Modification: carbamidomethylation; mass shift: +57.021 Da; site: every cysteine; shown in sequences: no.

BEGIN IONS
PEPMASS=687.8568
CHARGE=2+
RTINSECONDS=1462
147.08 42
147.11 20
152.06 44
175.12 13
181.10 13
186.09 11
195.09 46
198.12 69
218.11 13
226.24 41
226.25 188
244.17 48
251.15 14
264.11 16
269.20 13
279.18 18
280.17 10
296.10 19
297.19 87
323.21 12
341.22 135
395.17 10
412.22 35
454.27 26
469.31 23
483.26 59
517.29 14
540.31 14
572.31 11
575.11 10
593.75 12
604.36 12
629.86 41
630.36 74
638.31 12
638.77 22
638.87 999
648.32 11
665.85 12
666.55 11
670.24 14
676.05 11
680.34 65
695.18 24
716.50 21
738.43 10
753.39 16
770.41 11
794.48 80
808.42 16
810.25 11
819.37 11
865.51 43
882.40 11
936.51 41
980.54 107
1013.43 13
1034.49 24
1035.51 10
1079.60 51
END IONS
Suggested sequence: S[Phospho]KVDAPVEKPPK, probability 0.99
Mods: phosphorylation on S1
Elemental formula: C58H100N15O21P
Calculated mass: 1373.6956 Da
Mass error: +2.5 ppm
Bonds covered: 9 of 11
Fragment matches:
147.11 → y1
198.12 → b2-H3PO4
244.17 → y2
296.10 → b2
297.19 → b3-H3PO4
323.21 → y3-H2O
341.22 → y3
395.17 → b3
412.22 → b4-H3PO4
454.27 → int PVEK
469.31 → y4
483.26 → b5-H3PO4
517.29 → b10-H3PO4^2
540.31 → y10^2
604.36 → y11^2
638.87 → parent-H3PO4^2
794.48 → y7
808.42 → b8-H3PO4
865.51 → y8
936.51 → b9-H3PO4
980.54 → y9
1034.49 → b9
1079.60 → y10

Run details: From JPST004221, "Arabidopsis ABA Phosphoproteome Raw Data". Species sampled: Arabidopsis thaliana. The protein sample was treated with trypsin for digestion. Fragmentation was carried out by HCD, with Q Exactive as the instrument.